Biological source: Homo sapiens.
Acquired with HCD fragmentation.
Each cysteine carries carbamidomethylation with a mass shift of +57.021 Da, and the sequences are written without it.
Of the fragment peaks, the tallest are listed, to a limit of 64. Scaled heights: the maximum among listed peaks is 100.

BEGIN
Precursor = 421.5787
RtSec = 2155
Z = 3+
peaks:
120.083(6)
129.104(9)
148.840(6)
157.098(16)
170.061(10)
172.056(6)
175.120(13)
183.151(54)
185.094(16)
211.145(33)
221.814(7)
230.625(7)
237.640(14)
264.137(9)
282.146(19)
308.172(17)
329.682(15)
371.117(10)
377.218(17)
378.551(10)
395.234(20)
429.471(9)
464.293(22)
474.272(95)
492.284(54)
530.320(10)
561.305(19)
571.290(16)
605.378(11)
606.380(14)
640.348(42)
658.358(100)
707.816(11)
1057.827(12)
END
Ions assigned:
| m/z | ion |
|---|---|
| 175.120 | y1+ +R |
| 377.218 | y3+ +TT |
| 474.272 | y4+ +P |
| 237.640 | y4++ |
| 561.305 | y5+ +S |
| 658.358 | y6+ +P |
| 329.682 | y6++ |
| 211.145 | b2+ +LP |
| 395.234 | b4+ +PS |
| 492.284 | b5+ +P |
| 605.378 | b6+ +I |
| 640.348 | y6-H2O+ |
| 183.151 | a2+ |
| 464.293 | a5+ |
| 157.098 | internal-PS-CO |
| 185.094 | internal-PS |
| 264.137 | internal-PPS-H2O |
| 282.146 | internal-PPS |
Ranking: {"LPPSPIPSPTTR": 0.99}
Molecular formula: C57H95N15O17 | Theoretical neutral mass: 1261.7030 Da | Mass error: +8.9 ppm | Matched intensity: 78% | Protein match: PPP2R1A-PPP2R2A-interacting phosphatase regulator 1 (PABIR1, Q96E09) | Location: 170-181 | Neutral mass: 1261.714 Da | Order taken from the database: L1-P2, P3-S4